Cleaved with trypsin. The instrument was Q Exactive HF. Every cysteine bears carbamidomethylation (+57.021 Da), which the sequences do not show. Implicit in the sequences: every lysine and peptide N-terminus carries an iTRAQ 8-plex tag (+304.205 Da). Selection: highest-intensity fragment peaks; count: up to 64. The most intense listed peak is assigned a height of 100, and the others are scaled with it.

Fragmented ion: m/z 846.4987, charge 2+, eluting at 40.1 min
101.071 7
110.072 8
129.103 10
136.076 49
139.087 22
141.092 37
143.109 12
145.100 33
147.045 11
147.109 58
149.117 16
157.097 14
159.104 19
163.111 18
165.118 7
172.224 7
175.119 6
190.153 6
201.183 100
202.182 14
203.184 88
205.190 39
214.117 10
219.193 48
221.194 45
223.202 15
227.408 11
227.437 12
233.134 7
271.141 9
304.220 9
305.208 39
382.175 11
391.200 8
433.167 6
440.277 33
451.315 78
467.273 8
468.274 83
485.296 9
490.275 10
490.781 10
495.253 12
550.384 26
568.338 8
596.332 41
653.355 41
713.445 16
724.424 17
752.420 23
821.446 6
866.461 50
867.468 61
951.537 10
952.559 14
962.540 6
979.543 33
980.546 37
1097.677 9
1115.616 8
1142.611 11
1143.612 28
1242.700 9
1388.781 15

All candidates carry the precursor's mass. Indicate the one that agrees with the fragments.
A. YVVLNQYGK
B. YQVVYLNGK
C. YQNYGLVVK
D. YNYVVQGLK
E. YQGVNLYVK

(E)
Compare the matched b and y ions: 2 for A, 3 for B, 5 for C, 2 for D and 10 for E.

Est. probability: 99%
Peak annotations: 468.274 = b1 | 451.315 = y1 | 866.461 = b5 | 136.076 = imm. Y | 596.332 = b2 | 653.355 = b3 | 980.546 = b6 iso1 | 979.543 = b6 | 440.277 = a1 | 550.384 = y2 | 752.420 = b4 | 724.424 = a4 | 713.445 = y3 | 1142.611 = b7 | 271.141 = internal GVN | 568.338 = a2 | 101.071 = imm. Q